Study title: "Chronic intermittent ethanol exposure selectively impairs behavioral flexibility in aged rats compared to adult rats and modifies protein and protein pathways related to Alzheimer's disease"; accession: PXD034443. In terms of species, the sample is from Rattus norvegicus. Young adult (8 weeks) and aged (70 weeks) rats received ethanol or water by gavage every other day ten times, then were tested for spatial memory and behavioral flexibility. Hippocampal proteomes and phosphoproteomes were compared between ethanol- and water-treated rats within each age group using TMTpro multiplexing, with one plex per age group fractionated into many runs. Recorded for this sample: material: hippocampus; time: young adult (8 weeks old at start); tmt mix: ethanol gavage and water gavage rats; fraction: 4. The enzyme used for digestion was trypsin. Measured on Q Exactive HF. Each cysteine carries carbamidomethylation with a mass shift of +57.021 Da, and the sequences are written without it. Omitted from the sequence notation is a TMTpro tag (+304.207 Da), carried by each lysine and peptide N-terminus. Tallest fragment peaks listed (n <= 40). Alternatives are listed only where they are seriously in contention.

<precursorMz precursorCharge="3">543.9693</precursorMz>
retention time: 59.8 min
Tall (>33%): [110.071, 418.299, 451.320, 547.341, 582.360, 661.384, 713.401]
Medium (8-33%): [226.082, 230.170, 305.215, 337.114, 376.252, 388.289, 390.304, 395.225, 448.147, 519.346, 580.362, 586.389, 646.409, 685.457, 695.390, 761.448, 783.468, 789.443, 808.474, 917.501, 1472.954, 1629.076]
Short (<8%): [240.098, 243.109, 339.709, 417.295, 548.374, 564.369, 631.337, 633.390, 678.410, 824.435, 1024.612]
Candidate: LENQQMMK
Posterior probability: 99%
Mods: only the fixed ones; Formula: C57[13C]14H122N14[15N]4O20S2; Mass error: -0.9 ppm; Cleavages seen: 7 of 7; Species: Rattus norvegicus; Measured neutral mass: 1628.886 Da; Order taken from the database: none
Peak annotations:
- 451.320: y1
- 582.360: y2
- 713.401: y3
- 418.299: b1
- 547.341: b2
- 661.384: b3
- 789.443: b4
- 917.501: b5
- 695.390: y3-H2O
- 824.435: y4-NH3
- 390.304: a1
- 519.346: a2
- 633.390: a3
- 761.448: a4
- 243.109: int(NQ)
- 305.215: cleaved tag